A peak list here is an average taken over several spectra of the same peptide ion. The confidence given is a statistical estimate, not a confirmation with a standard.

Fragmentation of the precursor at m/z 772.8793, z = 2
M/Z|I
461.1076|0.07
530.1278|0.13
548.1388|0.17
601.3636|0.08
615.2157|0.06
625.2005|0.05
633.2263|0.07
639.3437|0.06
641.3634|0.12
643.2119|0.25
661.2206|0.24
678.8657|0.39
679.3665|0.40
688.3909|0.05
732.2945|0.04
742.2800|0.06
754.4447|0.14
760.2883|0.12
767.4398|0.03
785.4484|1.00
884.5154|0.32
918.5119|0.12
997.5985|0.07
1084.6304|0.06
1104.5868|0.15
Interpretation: DDDDSLVPSPLMLK
Reliability: probable, 90%
Lower-ranked matches: none
Formula: C66H109N15O25S
Calculated mass: 1543.7440 Da
Intensity explained: 66%
Interpreted peaks: y5 601.3636, y6 688.3909, y7 785.4484, y8 884.5154, y9 997.5985, y10 1084.6304, b4 461.1076, b5 548.1388, b6 661.2206, b7 760.2883, y7-H2O 767.4398, b5-H2O 530.1278, b6-H2O 643.2119, b7-H2O 742.2800, a6 633.2263, a7 732.2945, int. PSPLML 639.3437

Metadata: The origin of the sample is Zea mays. Fragmentation: CID.